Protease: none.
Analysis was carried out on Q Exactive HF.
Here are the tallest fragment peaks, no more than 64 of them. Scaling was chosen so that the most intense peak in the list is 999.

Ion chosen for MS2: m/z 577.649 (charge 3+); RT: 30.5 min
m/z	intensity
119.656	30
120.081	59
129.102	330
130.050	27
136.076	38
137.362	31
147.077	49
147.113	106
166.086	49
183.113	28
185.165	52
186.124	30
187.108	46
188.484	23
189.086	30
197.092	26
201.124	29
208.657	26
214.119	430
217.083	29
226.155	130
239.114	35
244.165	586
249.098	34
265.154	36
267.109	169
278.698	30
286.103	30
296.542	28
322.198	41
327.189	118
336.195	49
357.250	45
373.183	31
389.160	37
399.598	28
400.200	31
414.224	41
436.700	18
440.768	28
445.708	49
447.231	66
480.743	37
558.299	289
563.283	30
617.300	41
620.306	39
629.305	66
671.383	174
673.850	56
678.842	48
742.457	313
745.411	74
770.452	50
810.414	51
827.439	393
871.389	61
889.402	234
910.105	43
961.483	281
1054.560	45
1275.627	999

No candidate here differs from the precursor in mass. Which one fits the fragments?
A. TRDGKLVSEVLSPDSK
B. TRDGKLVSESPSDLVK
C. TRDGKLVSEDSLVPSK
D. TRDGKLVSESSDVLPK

Choose D, TRDGKLVSESSDVLPK. Matched b and y ions stand at 8 for A, 8 for B, 8 for C and 11 for D.

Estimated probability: 99%
Interpreted peaks: y1-18 (129.102), y1 (147.113), internal GK (186.124), internal VS (187.108), internal SE-28 (189.086), internal SE (217.083), y2-18 (226.155), y2 (244.165), b6-18^2+ (327.189), b6^2+ (336.195), y3 (357.250), b3 (373.183), b5 (558.299), b12-18^2+ (629.305), b6 (671.383), b13-18^2+ (678.842), a7 (742.457), y7 (745.411), b7 (770.452), y9 (961.483), b12 (1275.627)